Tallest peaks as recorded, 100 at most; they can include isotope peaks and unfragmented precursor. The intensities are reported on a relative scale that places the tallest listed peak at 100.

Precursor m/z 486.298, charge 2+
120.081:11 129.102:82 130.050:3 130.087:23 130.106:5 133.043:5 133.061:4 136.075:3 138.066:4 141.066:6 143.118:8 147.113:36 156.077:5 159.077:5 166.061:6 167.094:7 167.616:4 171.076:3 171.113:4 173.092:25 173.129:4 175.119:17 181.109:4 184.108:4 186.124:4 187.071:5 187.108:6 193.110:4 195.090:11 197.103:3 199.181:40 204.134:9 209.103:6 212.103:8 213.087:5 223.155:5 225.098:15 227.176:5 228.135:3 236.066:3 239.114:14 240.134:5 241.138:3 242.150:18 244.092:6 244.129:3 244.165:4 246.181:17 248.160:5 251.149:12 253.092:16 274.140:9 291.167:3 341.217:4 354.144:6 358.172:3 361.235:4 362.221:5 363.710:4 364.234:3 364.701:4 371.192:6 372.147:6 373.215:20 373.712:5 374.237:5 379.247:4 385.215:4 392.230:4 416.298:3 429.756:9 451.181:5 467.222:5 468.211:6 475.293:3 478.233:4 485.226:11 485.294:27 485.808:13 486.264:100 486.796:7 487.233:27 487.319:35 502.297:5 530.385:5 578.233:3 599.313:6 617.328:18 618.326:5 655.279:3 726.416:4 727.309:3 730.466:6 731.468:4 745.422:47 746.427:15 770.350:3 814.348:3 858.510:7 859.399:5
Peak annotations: 147.113 [y(1)]; 246.181 [y(2)]; 374.237 [y(3)]; 502.297 [y(4)]; 617.328 [y(5)]; 745.422 [y(6)]; 373.215 [y(6)^2]; 858.510 [y(7)]; 429.756 [y(7)^2]; 227.176 [b(2)]; 726.416 [b(6)]; 363.710 [b(6)^2]; 129.102 [y(1)-18]; 130.087 [y(1)-17]; 599.313 [y(5)-18]; 364.701 [y(6)-17^2]; 291.167 [b(5)-17^2]; 199.181 [a(2)]; 130.106 [y(1)-18 isotope]; 618.326 [y(5) isotope]; 746.427 [y(6) isotope]
Possible peptides:
- LIKDQQVK, 99%
Molecular formula: C43H78N12O13
Source protein: VWFA domain-containing protein (col6a1, A0A8P4GLQ6)
Protein positions: 636-643
Order not fixed by the main ion series: none

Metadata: Source species: Dicentrarchus labrax. Conditions of this sample: material: blood serum. Digestion was done with trypsin. The measurements were made on Orbitrap Exploris 480.